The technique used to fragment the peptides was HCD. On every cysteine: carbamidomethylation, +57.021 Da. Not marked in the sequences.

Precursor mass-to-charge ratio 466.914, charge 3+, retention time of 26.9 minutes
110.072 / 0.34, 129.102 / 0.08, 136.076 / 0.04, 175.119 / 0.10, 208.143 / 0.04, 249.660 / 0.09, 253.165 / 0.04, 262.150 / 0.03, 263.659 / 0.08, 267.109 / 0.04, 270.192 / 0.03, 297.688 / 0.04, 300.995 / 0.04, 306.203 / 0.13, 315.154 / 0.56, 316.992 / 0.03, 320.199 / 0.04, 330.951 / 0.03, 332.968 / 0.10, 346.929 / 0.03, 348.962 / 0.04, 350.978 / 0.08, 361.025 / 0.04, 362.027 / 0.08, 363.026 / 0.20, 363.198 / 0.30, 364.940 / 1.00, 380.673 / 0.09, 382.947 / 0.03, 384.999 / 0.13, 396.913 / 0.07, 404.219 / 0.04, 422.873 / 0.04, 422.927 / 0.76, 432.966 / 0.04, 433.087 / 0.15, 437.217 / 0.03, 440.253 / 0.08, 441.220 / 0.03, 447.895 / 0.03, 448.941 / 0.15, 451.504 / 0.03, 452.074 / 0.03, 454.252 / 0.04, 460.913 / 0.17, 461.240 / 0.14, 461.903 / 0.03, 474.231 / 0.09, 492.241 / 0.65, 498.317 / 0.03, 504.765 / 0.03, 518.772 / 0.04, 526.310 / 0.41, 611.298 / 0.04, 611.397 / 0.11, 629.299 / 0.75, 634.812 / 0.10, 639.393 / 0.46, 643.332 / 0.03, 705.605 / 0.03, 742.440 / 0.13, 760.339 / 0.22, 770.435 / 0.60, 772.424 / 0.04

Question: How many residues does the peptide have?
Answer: Peptide length = 11 residues.

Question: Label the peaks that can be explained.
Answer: 175.119 -> y1+ +R, 262.150 -> y2+ +S, 363.198 -> y3+ +T, 492.241 -> y4+ +E, 629.299 -> y5+ +H, 315.154 -> y5++, 760.339 -> y6+ +M, 380.673 -> y6++, 437.217 -> y7++ +L, 639.393 -> b5+, 320.199 -> b5++, 770.435 -> b6+ +M, 454.252 -> b7++ +H, 518.772 -> b8++ +E, 474.231 -> y4-H2O+, 611.298 -> y5-H2O+, 460.913 -> prec-H2O+++, 461.240 -> prec-NH3+++, 267.109 -> internal HE, 110.072 -> immonium H

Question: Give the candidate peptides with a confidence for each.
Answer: (ac)-VKQQLMHETSR [0.90]

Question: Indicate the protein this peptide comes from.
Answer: Coiled-coil domain-containing protein 90B, mitochondrial (CCDC90B, Q9GZT6), residues 151 to 161.

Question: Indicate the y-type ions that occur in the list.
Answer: y1, y2, y3, y4, y5, y6 and y7.